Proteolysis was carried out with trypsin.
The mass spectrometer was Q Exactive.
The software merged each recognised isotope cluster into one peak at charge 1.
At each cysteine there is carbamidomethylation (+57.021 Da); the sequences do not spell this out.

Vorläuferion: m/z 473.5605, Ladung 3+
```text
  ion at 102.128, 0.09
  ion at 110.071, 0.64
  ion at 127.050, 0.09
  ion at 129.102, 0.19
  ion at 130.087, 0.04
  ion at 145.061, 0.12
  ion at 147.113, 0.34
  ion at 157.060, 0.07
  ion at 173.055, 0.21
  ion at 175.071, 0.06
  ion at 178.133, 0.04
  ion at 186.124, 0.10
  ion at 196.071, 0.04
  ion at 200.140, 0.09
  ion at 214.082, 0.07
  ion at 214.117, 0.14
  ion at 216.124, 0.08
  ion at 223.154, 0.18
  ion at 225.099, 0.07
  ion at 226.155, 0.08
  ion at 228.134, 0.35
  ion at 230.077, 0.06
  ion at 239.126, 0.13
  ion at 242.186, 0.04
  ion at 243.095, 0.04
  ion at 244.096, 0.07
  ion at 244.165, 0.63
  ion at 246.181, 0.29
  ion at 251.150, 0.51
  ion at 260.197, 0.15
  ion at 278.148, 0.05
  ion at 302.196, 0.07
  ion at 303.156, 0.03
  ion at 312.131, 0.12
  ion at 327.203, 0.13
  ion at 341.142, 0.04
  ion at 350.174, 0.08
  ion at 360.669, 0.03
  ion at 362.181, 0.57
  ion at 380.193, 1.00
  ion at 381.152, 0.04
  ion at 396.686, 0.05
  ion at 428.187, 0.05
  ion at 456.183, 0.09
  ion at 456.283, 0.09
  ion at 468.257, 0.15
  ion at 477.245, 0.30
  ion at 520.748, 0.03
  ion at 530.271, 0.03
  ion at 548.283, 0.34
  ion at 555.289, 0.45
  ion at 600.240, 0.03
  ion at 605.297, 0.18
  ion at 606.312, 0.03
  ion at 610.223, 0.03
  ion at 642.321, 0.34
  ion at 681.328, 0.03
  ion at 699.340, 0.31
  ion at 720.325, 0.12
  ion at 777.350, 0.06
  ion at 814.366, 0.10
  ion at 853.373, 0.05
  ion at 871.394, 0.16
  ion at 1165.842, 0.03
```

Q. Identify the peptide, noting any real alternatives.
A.
1. HLEPAGDGSSSHPK (prob. 0.99)

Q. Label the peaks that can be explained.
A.
- y1, 147.113
- y2, 244.165
- y4, 468.257
- y5, 555.289
- y5^2+, 278.148
- y6, 642.321
- y7, 699.340
- y7^2+, 350.174
- y8, 814.366
- y9, 871.394
- b2, 251.150
- b3, 380.193
- b4, 477.245
- b4^2+, 239.126
- b5, 548.283
- b6^2+, 303.156
- b7, 720.325
- b7^2+, 360.669
- b8, 777.350
- y1-H2O, 129.102
- y1-NH3, 130.087
- y2-H2O, 226.155
- y7-H2O, 681.328
- y9-H2O, 853.373
- b3-H2O, 362.181
- b5-H2O, 530.271
- a2, 223.154
- internal GS-H2O, 127.050
- internal GS, 145.061
- internal SS-H2O, 157.060
- internal GD, 173.055
- internal SS, 175.071
- internal SH, 225.099
- internal GDG, 230.077
- internal SSH, 312.131
- Imm-H, 110.071

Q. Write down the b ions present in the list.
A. b2, b3, b4, b5, b6, b7 and b8.